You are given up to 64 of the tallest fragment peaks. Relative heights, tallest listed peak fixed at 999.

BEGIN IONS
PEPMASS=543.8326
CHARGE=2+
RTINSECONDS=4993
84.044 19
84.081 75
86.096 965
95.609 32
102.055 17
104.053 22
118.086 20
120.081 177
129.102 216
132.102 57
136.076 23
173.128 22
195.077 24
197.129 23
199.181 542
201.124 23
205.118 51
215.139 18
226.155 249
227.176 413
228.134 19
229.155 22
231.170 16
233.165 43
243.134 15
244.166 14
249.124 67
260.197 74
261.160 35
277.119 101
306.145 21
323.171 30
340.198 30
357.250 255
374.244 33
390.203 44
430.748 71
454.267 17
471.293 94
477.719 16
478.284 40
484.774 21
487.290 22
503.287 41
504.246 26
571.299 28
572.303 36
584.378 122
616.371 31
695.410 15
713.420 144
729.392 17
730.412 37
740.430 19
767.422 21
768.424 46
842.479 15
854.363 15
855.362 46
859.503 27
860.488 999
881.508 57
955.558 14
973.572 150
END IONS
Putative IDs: {"ILFEINPKL": "high"}
Mods: none | Theoretical neutral mass: 1085.6485 Da | Explained intensity: 85% | Bonds covered: 8 of 8 | Taxon: Homo sapiens | Measured neutral mass: 1085.651 Da
Labelled peaks: 132.10 [y1], 260.20 [y2], 357.25 [y3], 471.29 [y4], 584.38 [y5], 713.42 [y6], 860.49 [y7], 430.75 [y7^2+], 973.57 [y8], 487.29 [y8^2+], 227.18 [b2], 374.24 [b3], 503.29 [b4], 616.37 [b5], 730.41 [b6], 955.56 [b8], 478.28 [b8^2+], 454.27 [y4-NH3], 695.41 [y6-H2O], 842.48 [y7-H2O], 199.18 [a2], 215.14 [internal-EI-CO], 226.16 [internal-PK], 228.13 [internal-IN], 233.17 [internal-LF-CO], 243.13 [internal-EI], 249.12 [internal-FE-CO], 261.16 [internal-LF], 277.12 [internal-FE], 340.20 [internal-NPK], 390.20 [internal-LFE], 504.25 [internal-FEIN], 84.04 [immonium E-H2O], 84.08 [immonium K-NH3], 86.10 [immonium L/I], 102.06 [immonium E], 120.08 [immonium F]

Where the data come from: Organism of origin: Homo sapiens. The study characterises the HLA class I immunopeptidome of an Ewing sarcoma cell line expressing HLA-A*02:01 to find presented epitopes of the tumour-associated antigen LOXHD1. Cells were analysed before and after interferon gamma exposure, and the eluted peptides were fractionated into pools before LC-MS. Experimental condition: run type: fraction series; strain: SK-N-MC expressing HLA-A*02:01; material: cells; health: Ewing sarcoma; treatment: interferon gamma; dose: 100 IU/mL; time: 24 h; extract: HLA class I peptides (bb7.2 immunoprecipitation); fraction: 1. The peptides under study were measured in the absence of a protease digestion step. These are HCD spectra acquired on Orbitrap Fusion.